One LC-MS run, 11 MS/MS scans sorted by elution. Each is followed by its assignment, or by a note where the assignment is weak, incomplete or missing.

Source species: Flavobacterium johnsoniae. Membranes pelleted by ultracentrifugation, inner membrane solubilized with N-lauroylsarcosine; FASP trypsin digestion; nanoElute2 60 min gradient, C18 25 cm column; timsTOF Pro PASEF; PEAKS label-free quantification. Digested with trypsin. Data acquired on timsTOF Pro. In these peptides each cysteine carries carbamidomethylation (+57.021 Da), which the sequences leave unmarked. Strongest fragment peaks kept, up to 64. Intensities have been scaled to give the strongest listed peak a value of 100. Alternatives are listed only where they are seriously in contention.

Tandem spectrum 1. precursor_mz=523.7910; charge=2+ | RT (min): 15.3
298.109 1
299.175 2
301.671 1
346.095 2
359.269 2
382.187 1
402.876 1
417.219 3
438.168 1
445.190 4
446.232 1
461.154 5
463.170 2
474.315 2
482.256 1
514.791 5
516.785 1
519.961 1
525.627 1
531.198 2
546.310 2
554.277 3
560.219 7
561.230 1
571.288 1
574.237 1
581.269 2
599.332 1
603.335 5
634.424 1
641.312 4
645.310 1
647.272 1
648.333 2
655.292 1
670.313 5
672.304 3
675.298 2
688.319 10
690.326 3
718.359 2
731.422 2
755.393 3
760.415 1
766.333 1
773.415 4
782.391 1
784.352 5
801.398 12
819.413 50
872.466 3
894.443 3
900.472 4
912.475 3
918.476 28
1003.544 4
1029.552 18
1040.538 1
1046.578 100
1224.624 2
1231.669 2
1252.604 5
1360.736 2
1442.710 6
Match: KVTDEDIVK (confidence 99%)
Modified residues: none | Intensity explained: 63% | Organism: Flavobacterium johnsoniae | Precursor neutral mass: 1045.567 Da
Peak labels: 359.269 -> y3; 461.154 -> internal-TDED; 514.791 -> precursor-H2O²⁺; 603.335 -> y5; 670.313 -> b6-H2O; 688.319 -> b6; 718.359 -> y6; 801.398 -> b7; 819.413 -> y7; 900.472 -> b8; 918.476 -> y8; 1046.578 -> precursor

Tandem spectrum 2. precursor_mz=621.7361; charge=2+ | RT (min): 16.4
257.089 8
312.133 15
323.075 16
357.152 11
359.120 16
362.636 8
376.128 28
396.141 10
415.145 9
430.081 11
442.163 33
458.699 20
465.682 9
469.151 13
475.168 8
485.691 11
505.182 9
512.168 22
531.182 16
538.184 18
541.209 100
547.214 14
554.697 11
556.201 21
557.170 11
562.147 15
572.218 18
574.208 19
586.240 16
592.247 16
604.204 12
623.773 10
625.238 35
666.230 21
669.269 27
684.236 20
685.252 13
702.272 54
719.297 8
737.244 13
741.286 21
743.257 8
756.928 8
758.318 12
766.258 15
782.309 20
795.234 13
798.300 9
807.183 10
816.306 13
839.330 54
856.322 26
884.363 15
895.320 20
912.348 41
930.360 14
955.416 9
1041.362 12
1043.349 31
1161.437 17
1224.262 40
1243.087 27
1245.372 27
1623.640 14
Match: EDNTNQGGGGM(+15.99)F (confidence 90%)
Modified residues: oxidation on M11 | Intensity explained: 35% | Organism: Flavobacterium johnsoniae | Precursor neutral mass: 1241.458 Da
Peak labels: 357.152 -> internal-NQGG; 359.120 -> b3; 442.163 -> b4-H2O; 541.209 -> y6; 556.201 -> b5-H2O; 574.208 -> b5; 669.269 -> y7; 685.252 -> b6-NH3; 702.272 -> b6; 741.286 -> b7-H2O; 798.300 -> b8-H2O; 816.306 -> b8; 856.322 -> b9-NH3; 884.363 -> y9; 912.348 -> b10-H2O; 930.360 -> b10

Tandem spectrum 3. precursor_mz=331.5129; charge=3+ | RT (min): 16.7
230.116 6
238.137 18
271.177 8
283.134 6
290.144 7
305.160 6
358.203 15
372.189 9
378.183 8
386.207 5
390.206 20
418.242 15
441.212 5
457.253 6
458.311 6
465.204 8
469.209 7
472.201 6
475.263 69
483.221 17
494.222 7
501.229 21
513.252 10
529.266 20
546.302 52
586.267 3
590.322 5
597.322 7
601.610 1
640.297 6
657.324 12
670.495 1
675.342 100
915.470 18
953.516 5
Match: FGIEAGKDR (confidence 99%)
Modified residues: none | Intensity explained: 61% | Organism: Flavobacterium johnsoniae | Precursor neutral mass: 991.517 Da
Peak labels: 238.137 -> y4²⁺; 290.144 -> y2; 372.189 -> internal-AGKD; 386.207 -> y7-NH3²⁺; 418.242 -> y3; 457.253 -> y4-H2O; 475.263 -> y4; 529.266 -> y5-NH3; 546.302 -> y5; 657.324 -> y6-H2O; 675.342 -> y6

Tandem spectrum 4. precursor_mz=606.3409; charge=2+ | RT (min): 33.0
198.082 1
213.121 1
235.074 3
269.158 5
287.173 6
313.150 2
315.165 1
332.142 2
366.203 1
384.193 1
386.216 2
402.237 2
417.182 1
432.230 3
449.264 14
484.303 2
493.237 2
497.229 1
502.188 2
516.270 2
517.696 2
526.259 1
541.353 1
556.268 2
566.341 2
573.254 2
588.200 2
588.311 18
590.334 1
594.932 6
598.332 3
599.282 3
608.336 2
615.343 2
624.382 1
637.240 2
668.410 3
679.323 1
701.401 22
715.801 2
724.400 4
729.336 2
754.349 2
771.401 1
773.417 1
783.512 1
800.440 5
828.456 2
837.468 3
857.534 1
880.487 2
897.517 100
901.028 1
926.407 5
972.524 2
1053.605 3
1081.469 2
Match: GTGVPVIADGGIR (confidence 90%)
Modified residues: none | Intensity explained: 61% | Organism: Flavobacterium johnsoniae | Precursor neutral mass: 1210.667 Da
Peak labels: 287.173 -> a4; 315.165 -> b4; 449.264 -> y9²⁺; 588.311 -> y6; 624.382 -> b7; 701.401 -> y7; 880.487 -> y9-NH3; 897.517 -> y9; 1053.605 -> y11

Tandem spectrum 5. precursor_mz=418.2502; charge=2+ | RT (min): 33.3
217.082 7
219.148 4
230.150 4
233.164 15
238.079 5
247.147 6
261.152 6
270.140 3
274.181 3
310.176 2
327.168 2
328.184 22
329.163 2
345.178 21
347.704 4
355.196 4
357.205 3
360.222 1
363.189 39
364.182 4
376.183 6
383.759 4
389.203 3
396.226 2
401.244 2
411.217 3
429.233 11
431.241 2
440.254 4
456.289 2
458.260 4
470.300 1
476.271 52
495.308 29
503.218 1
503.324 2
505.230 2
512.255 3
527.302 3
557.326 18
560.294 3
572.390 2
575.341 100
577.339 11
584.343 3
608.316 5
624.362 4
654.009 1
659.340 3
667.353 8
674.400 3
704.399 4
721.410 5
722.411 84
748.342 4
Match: LFVIDTK (confidence 95%)
Modified residues: none | Intensity explained: 67% | Precursor neutral mass: 834.486 Da
Peak labels: 217.082 -> internal-DT; 219.148 -> internal-FV-CO; 230.150 -> y2-H2O; 233.164 -> a2; 247.147 -> internal-FV; 345.178 -> y3-H2O; 363.189 -> y3; 429.233 -> internal-VIDT; 458.260 -> y4-H2O; 476.271 -> y4; 557.326 -> y5-H2O; 575.341 -> y5; 704.399 -> y6-H2O; 722.411 -> y6

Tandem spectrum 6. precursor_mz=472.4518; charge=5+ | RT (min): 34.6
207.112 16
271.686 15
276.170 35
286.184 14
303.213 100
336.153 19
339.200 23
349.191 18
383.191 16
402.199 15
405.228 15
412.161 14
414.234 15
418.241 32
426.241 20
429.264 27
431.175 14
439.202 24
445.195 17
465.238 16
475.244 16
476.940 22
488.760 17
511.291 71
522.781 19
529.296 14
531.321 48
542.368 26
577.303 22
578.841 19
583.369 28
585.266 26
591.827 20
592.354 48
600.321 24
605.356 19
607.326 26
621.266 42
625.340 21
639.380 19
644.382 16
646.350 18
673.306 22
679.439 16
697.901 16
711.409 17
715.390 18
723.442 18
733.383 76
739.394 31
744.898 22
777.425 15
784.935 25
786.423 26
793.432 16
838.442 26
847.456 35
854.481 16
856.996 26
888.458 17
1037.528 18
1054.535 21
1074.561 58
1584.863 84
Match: TYAYFKPGIDKVEISDLDKR (confidence 90%)
Modified residues: none | Intensity explained: 32% | Organism: Flavobacterium johnsoniae | Precursor neutral mass: 2357.223 Da
Peak labels: 286.184 -> y2-NH3; 303.213 -> y2; 336.153 -> b3; 383.191 -> internal-PGID; 414.234 -> internal-GIDK; 418.241 -> y3; 431.175 -> internal-SDLD; 445.195 -> internal-EISD; 531.321 -> y4; 646.350 -> y5; 733.383 -> y6; 856.996 -> y15²⁺; 1074.561 -> y9; 1584.863 -> y14

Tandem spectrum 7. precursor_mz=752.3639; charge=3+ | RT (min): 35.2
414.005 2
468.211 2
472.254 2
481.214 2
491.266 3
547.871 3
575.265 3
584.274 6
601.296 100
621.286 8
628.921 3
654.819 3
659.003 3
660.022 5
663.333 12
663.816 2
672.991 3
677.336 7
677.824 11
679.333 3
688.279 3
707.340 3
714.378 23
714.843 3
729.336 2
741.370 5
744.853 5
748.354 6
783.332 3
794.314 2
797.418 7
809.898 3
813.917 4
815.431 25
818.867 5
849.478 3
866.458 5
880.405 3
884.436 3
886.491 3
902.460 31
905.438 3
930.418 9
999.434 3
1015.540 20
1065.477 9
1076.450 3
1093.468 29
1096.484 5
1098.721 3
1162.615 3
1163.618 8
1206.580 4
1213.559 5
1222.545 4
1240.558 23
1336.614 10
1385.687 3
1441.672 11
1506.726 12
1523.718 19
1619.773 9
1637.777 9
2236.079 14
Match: NKEVEESNYFLSTIPNENK (confidence 90%)
Modified residues: none | Intensity explained: 62% | Organism: Flavobacterium johnsoniae | Precursor neutral mass: 2254.070 Da
Peak labels: 584.274 -> y5-NH3; 601.296 -> y5; 654.819 -> y11-NH3²⁺; 663.333 -> y11²⁺; 714.378 -> y6; 729.336 -> b6; 797.418 -> y7-H2O; 815.431 -> y7; 884.436 -> y8-H2O; 902.460 -> y8; 930.418 -> b8; 1015.540 -> y9; 1076.450 -> b9-NH3; 1093.468 -> b9; 1162.615 -> y10; 1222.545 -> b10-H2O; 1240.558 -> b10; 1336.614 -> b11-NH3; 1523.718 -> b13-H2O; 1637.777 -> b14-NH3

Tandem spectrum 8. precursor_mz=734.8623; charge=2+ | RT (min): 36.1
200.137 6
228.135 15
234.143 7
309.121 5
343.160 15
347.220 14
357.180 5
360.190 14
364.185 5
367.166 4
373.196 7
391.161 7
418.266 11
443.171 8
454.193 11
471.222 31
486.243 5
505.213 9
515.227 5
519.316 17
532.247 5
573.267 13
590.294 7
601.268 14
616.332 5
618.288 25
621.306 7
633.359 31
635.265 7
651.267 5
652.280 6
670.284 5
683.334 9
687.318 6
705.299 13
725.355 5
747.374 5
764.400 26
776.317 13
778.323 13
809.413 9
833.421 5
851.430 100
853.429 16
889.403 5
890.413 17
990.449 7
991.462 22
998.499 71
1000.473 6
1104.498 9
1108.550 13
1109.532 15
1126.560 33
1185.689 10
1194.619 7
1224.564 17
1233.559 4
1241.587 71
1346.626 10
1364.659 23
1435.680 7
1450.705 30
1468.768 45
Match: NLDQFSMNTALSK (confidence 99%)
Modified residues: none | Intensity explained: 59% | Organism: Flavobacterium johnsoniae | Precursor neutral mass: 1467.710 Da
Peak labels: 200.137 -> a2; 228.135 -> b2; 234.143 -> y2; 343.160 -> b3; 357.180 -> internal-LDQ; 391.161 -> internal-DQF; 418.266 -> y4; 454.193 -> b4-NH3; 471.222 -> b4; 519.316 -> y5; 590.294 -> a5; 601.268 -> b5-NH3; 616.332 -> y6-NH3; 618.288 -> b5; 633.359 -> y6; 687.318 -> b6-H2O; 747.374 -> y7-NH3; 764.400 -> y7; 833.421 -> y8-H2O; 851.430 -> y8; 998.499 -> y9; 1108.550 -> y10-H2O; 1109.532 -> y10-NH3; 1126.560 -> y10; 1224.564 -> y11-NH3; 1241.587 -> y11

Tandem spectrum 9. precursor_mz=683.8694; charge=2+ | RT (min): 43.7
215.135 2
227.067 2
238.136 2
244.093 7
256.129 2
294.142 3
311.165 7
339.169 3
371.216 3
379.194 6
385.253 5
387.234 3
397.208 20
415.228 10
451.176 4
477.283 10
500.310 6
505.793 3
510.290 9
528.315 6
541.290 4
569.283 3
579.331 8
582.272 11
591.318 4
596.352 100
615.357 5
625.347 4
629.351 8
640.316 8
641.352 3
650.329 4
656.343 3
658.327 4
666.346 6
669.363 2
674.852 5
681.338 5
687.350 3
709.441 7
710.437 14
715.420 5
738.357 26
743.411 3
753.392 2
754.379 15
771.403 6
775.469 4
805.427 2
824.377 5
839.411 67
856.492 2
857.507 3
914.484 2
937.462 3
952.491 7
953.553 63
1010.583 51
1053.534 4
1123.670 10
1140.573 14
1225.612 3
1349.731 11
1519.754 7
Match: ENIGPFIPNPIR (confidence 90%)
Modified residues: none | Intensity explained: 48% | Organism: Flavobacterium johnsoniae | Precursor neutral mass: 1365.724 Da
Peak labels: 227.067 -> b2-NH3; 244.093 -> b2; 339.169 -> b3-H2O; 385.253 -> y3; 477.283 -> y8²⁺; 505.793 -> y9²⁺; 579.331 -> y5-NH3; 596.352 -> y5; 640.316 -> b6-H2O; 658.327 -> b6; 709.441 -> y6; 743.411 -> a7; 753.392 -> b7-H2O; 754.379 -> b7-NH3; 771.403 -> b7; 856.492 -> y7; 953.553 -> y8; 1010.583 -> y9; 1123.670 -> y10

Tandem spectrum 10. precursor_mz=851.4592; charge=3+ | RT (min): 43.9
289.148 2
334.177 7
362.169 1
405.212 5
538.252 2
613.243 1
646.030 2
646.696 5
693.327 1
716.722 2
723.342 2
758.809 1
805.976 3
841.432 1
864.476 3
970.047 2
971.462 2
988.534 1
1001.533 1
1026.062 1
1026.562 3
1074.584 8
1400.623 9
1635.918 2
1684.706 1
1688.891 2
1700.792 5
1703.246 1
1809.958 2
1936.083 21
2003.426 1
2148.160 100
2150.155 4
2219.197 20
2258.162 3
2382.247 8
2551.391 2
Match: AVYAPDPLDPTQQILIEEGQKVK (confidence 60%)
Precursor neutral mass: 2551.356 Da
Peak labels: 334.177 -> b3; 405.212 -> b4; 538.252 -> internal-PDPLD; 1026.062 -> y18²⁺; 1074.584 -> y19²⁺; 1936.083 -> y17; 2148.160 -> y19; 2219.197 -> y20; 2382.247 -> y21

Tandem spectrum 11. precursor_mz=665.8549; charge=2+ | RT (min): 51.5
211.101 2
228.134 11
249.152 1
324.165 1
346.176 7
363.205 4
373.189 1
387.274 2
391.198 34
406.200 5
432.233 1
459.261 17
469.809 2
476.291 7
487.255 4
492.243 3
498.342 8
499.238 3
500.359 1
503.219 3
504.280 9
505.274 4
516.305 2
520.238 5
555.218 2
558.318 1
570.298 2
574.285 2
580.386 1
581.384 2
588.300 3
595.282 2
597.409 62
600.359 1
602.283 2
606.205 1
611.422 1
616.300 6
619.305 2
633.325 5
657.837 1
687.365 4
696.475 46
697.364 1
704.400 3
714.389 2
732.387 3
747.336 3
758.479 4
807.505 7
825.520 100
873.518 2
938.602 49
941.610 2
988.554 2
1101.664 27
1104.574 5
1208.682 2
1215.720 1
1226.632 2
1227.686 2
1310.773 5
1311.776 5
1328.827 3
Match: NIDDDFLPLIR (confidence 90%)
Modified residues: none | Intensity explained: 6% | Organism: Flavobacterium johnsoniae | Precursor neutral mass: 1329.695 Da
Peak labels: 228.134 -> b2; 498.342 -> y4; 611.422 -> y5; 758.479 -> y6; 873.518 -> y7; 988.554 -> y8
Probably mixed in: LNYIEVPLLVR, charge 2, m/z 664.90; its peaks: 387.274 -> y3; 391.198 -> b3; 504.280 -> b4; 597.409 -> y5; 633.325 -> b5; 696.475 -> y6; 732.387 -> b6; 825.520 -> y7; 938.602 -> y8; 1101.664 -> y9